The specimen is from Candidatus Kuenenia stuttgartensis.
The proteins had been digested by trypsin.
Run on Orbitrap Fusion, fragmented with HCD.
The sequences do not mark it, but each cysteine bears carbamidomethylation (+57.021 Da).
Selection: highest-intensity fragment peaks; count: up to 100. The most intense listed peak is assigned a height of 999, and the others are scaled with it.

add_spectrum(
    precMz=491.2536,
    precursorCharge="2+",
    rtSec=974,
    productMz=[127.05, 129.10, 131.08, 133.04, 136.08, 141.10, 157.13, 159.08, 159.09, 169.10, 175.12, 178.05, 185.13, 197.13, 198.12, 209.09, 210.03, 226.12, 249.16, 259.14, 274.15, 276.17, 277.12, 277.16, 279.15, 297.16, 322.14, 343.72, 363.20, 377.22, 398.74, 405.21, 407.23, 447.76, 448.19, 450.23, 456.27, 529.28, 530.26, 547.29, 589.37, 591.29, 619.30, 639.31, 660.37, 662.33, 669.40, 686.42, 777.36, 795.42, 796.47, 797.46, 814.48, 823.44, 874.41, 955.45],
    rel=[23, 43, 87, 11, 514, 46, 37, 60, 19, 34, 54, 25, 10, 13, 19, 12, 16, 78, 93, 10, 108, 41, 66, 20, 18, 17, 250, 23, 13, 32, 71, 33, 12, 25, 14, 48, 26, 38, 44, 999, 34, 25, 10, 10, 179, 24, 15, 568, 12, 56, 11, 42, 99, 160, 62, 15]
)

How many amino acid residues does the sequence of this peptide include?
The peptide is 9 residues long.

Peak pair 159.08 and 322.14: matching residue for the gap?
Peak-to-peak difference 163.06; matches tyrosine (Y), residue mass 163.06.

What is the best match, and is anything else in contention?
SAYLPSSTR
Match probability: 99%

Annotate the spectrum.
| m/z | ion |
|---|---|
| 175.12 | y1 |
| 276.17 | y2 |
| 363.20 | y3 |
| 450.23 | y4 |
| 547.29 | y5 |
| 274.15 | y5²⁺ |
| 660.37 | y6 |
| 823.44 | y7 |
| 159.08 | b2 |
| 322.14 | b3 |
| 259.14 | y2-NH3 |
| 529.28 | y5-H2O |
| 530.26 | y5-NH3 |
| 131.08 | a2 |
| 249.16 | internal YL-CO |
| 277.16 | internal YL |
| 136.08 | Y immonium |

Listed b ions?
b2 and b3.

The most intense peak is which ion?
At m/z 547.29 the ion is y5, which denotes the last 5 residues (PSSTR), charge 1+.